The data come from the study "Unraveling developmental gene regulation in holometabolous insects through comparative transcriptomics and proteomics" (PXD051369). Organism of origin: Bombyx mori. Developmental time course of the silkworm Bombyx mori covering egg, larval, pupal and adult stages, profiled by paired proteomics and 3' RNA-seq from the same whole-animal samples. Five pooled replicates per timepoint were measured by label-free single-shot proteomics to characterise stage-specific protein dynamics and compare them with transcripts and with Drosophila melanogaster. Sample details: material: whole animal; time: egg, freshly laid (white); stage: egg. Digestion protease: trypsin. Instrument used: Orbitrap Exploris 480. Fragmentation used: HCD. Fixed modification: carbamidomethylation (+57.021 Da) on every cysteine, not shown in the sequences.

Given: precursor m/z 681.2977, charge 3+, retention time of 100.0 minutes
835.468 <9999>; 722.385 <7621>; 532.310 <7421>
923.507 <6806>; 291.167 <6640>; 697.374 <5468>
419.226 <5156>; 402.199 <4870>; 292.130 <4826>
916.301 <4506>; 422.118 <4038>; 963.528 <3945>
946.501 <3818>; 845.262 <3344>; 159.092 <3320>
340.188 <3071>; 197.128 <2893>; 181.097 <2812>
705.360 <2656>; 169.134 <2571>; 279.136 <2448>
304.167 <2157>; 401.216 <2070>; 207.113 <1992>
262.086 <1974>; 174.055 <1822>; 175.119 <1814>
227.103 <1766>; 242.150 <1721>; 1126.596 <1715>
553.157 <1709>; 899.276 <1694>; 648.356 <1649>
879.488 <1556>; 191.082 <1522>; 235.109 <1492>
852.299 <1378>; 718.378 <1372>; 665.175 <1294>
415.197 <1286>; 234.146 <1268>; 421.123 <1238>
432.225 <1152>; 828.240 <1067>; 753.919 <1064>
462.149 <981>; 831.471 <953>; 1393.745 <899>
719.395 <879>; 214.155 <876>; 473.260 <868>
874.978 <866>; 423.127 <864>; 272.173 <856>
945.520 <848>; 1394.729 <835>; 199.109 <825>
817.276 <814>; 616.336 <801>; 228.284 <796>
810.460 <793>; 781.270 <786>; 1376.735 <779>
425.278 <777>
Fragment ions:
835.468 y7
722.385 y6
532.310 y5
291.167 y3
419.226 y4
402.199 y4-NH3
292.130 int. YQ
916.301 b7
422.118 b3
963.528 y8
946.501 y8-NH3
845.262 b6
159.092 immonium W
705.360 y6-NH3
304.167 int. LW[Trp->Kynurenin]
401.216 y4-H2O
207.113 int. YA-CO
262.086 b2
242.150 int. QL
1126.596 y9
553.157 b4
899.276 b7-NH3
235.109 int. YA
852.299 b7-CH4SO
665.175 b5-NH3
234.146 y2
421.123 int. CME
432.225 int. QLW[Trp->Kynurenin]
828.240 b6-NH3
214.155 int. QL-CO
473.260 y8-H2O^2+
945.520 y8-H2O
781.270 b6-CH4SO
Hits:
- M[Oxidation]NCMEYAYQLW[Trp->Kynurenin]LQGSK - high, 90%
Molecular formula: C88H132N22O28S3
Calculated mass: 2040.8744 Da
Precursor error: -1.5 ppm
Matched intensity: 65%
Backbone bonds with an ion: 12 of 15
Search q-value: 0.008
Observed mass: 2040.871 Da